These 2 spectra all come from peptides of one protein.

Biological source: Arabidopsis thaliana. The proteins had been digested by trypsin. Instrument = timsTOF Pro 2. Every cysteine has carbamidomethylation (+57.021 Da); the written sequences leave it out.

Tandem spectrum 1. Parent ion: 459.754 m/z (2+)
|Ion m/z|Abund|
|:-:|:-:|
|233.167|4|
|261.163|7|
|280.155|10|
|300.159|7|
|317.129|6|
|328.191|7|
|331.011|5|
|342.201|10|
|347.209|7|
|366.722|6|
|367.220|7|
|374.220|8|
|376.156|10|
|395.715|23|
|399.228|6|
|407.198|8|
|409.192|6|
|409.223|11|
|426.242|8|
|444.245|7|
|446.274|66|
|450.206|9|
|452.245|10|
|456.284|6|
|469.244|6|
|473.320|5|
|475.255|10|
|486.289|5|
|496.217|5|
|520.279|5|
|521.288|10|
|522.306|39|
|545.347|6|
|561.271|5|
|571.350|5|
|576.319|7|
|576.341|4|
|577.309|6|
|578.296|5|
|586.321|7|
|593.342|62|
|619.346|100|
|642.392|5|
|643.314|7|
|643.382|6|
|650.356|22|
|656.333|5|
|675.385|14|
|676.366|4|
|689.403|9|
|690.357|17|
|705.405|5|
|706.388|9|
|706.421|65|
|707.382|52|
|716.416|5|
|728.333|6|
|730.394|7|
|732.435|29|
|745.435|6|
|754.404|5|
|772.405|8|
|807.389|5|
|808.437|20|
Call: DAIVIEMK
Certainty: strong, 95%
Peak labels: {"619.346": "y5", "732.435": "y6", "772.405": "b7", "407.198": "y3", "300.159": "b3", "366.722": "y6^2", "399.228": "b4", "520.279": "y4"}

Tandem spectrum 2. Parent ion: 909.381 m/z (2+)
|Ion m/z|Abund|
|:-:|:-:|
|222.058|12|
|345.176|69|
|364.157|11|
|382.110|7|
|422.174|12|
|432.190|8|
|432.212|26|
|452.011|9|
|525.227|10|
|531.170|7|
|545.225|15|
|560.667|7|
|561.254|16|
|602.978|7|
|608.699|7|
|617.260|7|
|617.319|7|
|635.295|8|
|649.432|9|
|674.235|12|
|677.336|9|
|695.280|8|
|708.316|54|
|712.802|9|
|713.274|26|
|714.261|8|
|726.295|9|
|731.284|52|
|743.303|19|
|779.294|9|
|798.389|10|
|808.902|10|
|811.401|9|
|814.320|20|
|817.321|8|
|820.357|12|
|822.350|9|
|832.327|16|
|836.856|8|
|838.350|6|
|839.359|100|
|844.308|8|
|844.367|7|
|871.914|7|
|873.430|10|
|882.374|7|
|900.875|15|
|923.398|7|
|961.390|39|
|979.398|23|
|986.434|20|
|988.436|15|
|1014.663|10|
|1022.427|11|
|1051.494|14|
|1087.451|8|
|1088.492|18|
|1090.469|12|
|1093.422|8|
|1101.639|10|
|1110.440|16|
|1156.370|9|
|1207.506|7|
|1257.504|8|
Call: ADDGGDTVTFMFESPTQ
Certainty: very strong, 99%
Peak labels: {"839.359": "y7", "345.176": "y3", "708.316": "y6", "731.284": "b8", "961.390": "b10-H2O", "713.274": "b8-H2O", "432.212": "y4", "979.398": "b10", "814.320": "b9-H2O", "986.434": "y8", "561.254": "y5", "832.327": "b9", "1110.440": "b11", "900.875": "p-NH3^2", "822.350": "y7-NH3", "1257.504": "b12", "531.170": "b6"}

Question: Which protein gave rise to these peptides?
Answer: Proliferating cellular nuclear antigen 1 (PCNA, Q9M7Q7).

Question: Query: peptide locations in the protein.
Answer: ADDGGDTVTFMFESPTQ (92-108), DAIVIEMK (193-200).

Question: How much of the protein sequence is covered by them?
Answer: Together they cover 25 out of 263 residues (10%).